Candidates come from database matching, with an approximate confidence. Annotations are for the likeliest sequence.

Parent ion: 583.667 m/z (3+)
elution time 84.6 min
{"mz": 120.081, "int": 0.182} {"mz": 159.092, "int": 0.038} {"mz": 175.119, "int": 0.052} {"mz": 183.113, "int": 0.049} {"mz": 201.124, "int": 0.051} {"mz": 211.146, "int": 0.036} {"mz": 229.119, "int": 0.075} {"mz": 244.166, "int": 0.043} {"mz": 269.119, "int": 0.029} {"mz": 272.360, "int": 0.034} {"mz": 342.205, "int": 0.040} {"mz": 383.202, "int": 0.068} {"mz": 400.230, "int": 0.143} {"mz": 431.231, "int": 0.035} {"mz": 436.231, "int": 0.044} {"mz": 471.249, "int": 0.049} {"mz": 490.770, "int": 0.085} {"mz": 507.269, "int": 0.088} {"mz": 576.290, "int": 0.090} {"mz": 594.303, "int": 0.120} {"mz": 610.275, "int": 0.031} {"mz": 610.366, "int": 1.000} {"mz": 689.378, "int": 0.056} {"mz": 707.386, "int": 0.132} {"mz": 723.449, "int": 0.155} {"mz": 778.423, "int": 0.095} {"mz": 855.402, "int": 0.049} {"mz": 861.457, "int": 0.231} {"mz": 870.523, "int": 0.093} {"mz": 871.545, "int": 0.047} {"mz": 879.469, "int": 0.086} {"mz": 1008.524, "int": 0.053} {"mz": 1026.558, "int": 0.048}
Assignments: 610.366 y5; 861.457 b9-18; 120.081 F immonium; 723.449 y6; 400.230 y3; 707.386 b7; 594.303 b6; 778.423 b8; 870.523 y7; 576.290 b6-18; 507.269 b5; 879.469 b9; 383.202 y3-17; 689.378 b7-18; 1008.524 b10-18; 175.119 y1; 201.124 internal SL; 183.113 internal SL-18; 436.231 b4; 211.146 internal LP; 431.231 b9-18^2+
First choice: HGQLASLATFLPLPQR (confidence 99%)
Modified residues: none
Elemental formula: C80H129N23O21
Theoretical neutral mass: 1747.9733 Da
Intensity explained: 83%
Protein match: Secretion regulating guanine nucleotide exchange factor (Sergef, A0A8I6AL11)
Protein positions: 241-256
Organism: Rattus norvegicus
Precursor neutral mass: 1747.979 Da

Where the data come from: The material is from Rattus norvegicus. DSG-crosslinked tissue lysates immunoprecipitated (anti-Arc antibody or nanobody), SDS-PAGE, Coomassie-stained bands excised, in-gel trypsin digest; nanoLC C18 with Exploris 480, FAIMS (CV -45/-65 V), DDA. enzyme=trypsin. Recorded with HCD fragmentation (instrument: Orbitrap Exploris 480).